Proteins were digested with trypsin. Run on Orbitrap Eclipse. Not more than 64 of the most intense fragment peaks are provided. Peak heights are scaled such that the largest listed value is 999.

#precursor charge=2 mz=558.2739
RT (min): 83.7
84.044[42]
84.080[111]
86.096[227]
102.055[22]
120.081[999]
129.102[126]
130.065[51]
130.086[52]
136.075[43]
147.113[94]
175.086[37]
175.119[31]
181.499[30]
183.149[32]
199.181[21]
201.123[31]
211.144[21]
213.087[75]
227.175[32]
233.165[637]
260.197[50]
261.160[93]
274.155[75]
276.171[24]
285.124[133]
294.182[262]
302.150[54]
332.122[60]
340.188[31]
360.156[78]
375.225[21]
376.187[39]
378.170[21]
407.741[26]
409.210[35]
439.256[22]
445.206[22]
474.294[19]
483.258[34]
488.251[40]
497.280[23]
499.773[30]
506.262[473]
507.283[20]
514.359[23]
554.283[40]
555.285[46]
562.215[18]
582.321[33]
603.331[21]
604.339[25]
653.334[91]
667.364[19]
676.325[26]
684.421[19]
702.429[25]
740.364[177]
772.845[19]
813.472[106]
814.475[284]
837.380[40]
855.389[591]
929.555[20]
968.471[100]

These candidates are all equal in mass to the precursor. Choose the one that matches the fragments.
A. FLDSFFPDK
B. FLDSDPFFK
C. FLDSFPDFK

Answer: C
Series b and y, matched ions: 8 for A, 8 for B and 10 for C.

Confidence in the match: confident
What each peak is:
120.081,immonium F
233.165,a2
855.389,y7
506.262,y4
294.182,y2
86.096,immonium L/I
740.364,y6
129.102,y1-H2O
84.080,immonium K-NH3
968.471,y8
147.113,y1
261.160,b2
653.334,y5
360.156,internal-FPD
213.087,internal-PD
130.086,y1-NH3
837.380,y7-H2O
488.251,y4-H2O
376.187,b3
409.210,y3
276.171,y2-H2O
445.206,b4-H2O